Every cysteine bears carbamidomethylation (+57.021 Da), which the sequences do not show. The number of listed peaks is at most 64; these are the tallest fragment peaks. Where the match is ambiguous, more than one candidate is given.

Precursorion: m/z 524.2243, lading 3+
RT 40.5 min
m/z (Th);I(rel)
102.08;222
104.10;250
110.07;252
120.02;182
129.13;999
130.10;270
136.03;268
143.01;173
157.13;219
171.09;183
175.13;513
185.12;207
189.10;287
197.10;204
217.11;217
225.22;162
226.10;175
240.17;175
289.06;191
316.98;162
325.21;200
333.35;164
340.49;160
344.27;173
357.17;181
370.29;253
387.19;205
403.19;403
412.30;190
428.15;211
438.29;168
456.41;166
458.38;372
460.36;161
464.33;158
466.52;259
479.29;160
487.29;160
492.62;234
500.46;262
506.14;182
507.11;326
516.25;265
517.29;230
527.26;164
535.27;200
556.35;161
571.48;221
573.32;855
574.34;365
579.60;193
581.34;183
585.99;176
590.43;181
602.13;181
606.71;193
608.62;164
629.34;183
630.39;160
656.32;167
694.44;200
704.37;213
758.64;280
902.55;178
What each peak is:
175.13	y1+ +R
403.19	y3+ +NN
516.25	y4+ +I
573.32	y5+ +G
704.37	y6+ +M
189.10	b2+ +MG
535.27	b5+ +QM(+15.99)A
370.29	b7++ +M(+15.99)G
157.13	y1-H2O+
171.09	b2-H2O+
289.06	y2+ or a3+
104.10	imm. M
574.34	y5+ M+1
First choice: MGQM(+15.99)AM(+15.99)GGAMGINNR, probability 0.70 / M(+15.99)GQMAM(+15.99)GGAMGINNR, probability 0.15 / MGQM(+15.99)AMGGAM(+15.99)GINNR, probability 0.05
Species: Mus musculus

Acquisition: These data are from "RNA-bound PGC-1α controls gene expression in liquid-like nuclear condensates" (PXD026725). The analysed material came from Mus musculus. C2C12 myotube nuclear extracts incubated with His-tagged PGC-1α CTD (or no bait), RNase A or RNasin pretreatment; His pull-down, TCA precipitation, trypsin digest, C18 cleanup; nanoLC-MS/MS DDA on Orbitrap Fusion Lumos; Progenesis export. Protein cleavage by trypsin. Fragments were measured at unit resolution, so match them within 0.5 m/z.